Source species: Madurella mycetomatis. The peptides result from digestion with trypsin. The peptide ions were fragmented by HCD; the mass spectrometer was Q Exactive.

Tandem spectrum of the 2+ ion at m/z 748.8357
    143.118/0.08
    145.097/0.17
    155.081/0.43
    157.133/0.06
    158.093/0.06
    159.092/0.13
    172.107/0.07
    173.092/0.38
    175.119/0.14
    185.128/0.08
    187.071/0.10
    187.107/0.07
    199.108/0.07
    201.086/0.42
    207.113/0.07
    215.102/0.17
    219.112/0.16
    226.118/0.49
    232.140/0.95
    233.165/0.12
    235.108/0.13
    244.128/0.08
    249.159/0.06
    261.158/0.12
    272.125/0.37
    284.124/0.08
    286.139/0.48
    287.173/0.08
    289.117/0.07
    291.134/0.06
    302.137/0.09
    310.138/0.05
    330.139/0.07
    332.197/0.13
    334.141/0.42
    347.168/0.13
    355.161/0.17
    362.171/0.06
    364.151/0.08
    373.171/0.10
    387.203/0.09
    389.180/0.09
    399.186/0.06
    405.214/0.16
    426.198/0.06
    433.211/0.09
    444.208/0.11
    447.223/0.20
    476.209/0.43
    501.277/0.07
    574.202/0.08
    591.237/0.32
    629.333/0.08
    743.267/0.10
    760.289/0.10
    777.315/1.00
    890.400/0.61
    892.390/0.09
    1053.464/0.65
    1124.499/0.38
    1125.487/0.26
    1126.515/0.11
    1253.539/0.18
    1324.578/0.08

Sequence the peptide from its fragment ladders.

For the precursor at m/z 748.8357 in charge state 2+, the neutral mass is 1495.657 Da.

Here is the y series, read from the C-terminus and starting from water plus a proton (19.018):
y1 175.119: +156.101 = R
y2 232.140: +57.021 = G
y3 347.168: +115.028 = D
y4 476.209: +129.041 = E
y5 591.237: +115.028 = D
y6 777.315: +186.078 = W
y7 890.400: +113.085 = L/I
y8 1053.464: +163.064 = Y
y9 1124.499: +71.035 = A
y10 1253.539: +129.040 = E
y11 1324.578: +71.039 = A
Beyond the last y ion, up to the whole peptide (MH+): 172.09 = a gap (could be A + T, in either order)

b fragments, read from the N-terminus, starting with one proton (1.007):
b2 173.092: +172.085 = a gap (could be A + T, in either order)
b3 244.128: +71.036 = A
b4 373.171: +129.043 = E
b5 444.208: +71.037 = A

The steps fix [172.085]AEAYLWDEDGR, where a mass stands for residues that they leave open. Any L could be I.

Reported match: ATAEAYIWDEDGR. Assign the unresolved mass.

AT accounts for the 172.085 gap (calc. 172.085).
The whole peptide comes to 1495.658 Da, against 1495.657 measured.

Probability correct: 99%
Peak labels:
ion	m/z
y6	777.315
y2	232.140
y8	1053.464
y7	890.400
b3-H2O	226.118
b2-H2O	155.081
y4	476.209
internal-AE	201.086
y9	1124.499
b2	173.092
internal-AEA	272.125
y5	591.237
y10	1253.539
b4-H2O	355.161
a2	145.097
y1	175.119
y3	347.168
internal-AY	235.108
imm W	159.092
b5	444.208
y6-NH3	760.289
b4	373.171
internal-TAE	302.137
internal-TAE-H2O	284.124
y11	1324.578
b3	244.128
internal-EAY	364.151
internal-AY-CO	207.113
y3-NH3	330.139
y1-NH3	158.093
b5-H2O	426.198